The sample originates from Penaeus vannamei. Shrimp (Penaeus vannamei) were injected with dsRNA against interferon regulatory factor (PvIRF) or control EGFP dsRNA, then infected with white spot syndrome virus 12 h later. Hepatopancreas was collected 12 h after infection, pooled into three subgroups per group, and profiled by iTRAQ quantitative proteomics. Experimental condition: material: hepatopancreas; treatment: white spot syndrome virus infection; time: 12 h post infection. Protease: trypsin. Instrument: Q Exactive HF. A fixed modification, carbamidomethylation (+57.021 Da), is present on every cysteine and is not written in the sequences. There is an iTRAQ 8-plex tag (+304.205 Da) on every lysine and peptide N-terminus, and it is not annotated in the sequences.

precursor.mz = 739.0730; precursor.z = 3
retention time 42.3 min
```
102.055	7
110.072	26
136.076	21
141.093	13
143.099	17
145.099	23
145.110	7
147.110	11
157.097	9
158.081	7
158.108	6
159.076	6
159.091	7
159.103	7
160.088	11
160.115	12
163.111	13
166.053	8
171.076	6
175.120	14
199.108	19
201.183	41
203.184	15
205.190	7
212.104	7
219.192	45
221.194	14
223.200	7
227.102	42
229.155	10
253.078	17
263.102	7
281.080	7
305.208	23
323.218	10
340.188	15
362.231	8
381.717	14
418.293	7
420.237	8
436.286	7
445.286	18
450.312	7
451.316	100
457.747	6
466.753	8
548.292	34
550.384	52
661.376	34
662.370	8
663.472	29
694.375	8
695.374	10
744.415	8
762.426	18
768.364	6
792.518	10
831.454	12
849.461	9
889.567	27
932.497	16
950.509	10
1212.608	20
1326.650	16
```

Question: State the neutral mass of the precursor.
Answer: The neutral mass is 2214.197 Da, from (m/z − 1.00728) × 3.

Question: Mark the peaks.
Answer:
451.316 y1
550.384 y2
663.472 y3
792.518 y4
889.567 y5
445.286 y5++
362.231 b1
548.292 b3
661.376 b4
762.426 b5
849.461 b6
950.509 b7
1212.608 b9
1326.650 b10
436.286 y5-H2O++
744.415 b5-H2O
831.454 b6-H2O
932.497 b7-H2O
199.108 PE-CO internal
212.104 NP internal
227.102 PE internal
263.102 FD internal
340.188 PEL internal
102.055 E immonium

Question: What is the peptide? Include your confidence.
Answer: GGEITSTFDNPELVK
Confidence in the match: confident, 99%
Next best: nothing close

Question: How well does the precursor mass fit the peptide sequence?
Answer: The theoretical m/z is 739.0737, which gives an error of -1.0 ppm.

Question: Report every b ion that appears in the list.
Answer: b1, b3, b4, b5, b6, b7, b9 and b10.